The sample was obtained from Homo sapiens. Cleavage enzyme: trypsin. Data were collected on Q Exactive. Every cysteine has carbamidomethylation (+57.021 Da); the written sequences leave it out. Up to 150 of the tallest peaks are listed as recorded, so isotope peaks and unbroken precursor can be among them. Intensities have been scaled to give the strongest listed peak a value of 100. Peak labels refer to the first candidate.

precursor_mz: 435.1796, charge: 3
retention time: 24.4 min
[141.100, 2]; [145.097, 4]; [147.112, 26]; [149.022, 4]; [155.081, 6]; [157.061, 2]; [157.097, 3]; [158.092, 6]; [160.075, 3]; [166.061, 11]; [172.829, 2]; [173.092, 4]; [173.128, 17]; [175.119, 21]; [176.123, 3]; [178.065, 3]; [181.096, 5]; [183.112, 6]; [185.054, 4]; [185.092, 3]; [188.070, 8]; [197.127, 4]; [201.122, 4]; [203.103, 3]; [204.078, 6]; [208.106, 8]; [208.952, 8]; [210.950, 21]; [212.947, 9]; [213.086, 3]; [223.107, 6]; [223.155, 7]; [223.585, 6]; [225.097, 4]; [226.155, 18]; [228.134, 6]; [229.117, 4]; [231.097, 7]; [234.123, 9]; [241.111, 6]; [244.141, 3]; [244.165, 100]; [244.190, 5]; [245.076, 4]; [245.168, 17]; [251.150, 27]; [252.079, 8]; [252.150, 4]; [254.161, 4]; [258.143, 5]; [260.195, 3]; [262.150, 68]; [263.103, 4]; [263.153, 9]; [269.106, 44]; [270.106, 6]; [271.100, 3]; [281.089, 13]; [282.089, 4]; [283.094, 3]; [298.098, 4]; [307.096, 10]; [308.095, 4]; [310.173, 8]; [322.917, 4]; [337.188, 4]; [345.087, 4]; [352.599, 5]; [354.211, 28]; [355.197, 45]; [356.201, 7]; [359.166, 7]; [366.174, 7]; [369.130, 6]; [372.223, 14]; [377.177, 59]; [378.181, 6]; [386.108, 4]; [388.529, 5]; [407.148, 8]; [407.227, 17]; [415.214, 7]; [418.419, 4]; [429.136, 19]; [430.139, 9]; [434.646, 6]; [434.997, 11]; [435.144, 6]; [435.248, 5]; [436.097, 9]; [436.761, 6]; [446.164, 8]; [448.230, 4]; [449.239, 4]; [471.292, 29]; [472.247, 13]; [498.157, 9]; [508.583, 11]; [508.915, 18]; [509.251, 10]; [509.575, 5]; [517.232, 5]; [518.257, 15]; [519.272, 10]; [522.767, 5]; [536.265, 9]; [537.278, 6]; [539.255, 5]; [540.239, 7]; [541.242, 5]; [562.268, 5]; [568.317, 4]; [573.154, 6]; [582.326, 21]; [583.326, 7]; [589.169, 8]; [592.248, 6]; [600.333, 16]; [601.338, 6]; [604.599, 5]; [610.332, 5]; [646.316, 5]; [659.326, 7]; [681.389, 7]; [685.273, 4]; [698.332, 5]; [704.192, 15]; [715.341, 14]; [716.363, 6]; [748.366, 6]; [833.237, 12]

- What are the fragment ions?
  147.11	y1
226.16	y2-H2O
241.11	a2
244.17	y2
245.17	y2 M+1
269.11	b2
352.60	b5++
354.21	y3-H2O
355.20	y3-NH3
356.20	y3-NH3 M+1
372.22	y3
429.14	b3
430.14	b3 M+1
436.10	int CCD
471.29	y4
573.15	int HCCD
582.33	y5-H2O
583.33	y5-H2O M+1
589.17	b4
600.33	y5
601.34	y5 M+1
698.33	y6-NH3
704.19	b5
833.24	b6

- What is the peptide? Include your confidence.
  {"MHCCDEVQPK": "99%"}

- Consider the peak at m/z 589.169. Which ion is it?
  The peak at m/z 589.169 is assigned to b4, which represents the first 4 residues (MHCC), charge 1+.

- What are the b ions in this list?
  b2, b3, b4, b5 and b6.

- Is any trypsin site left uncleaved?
  Zero missed sites.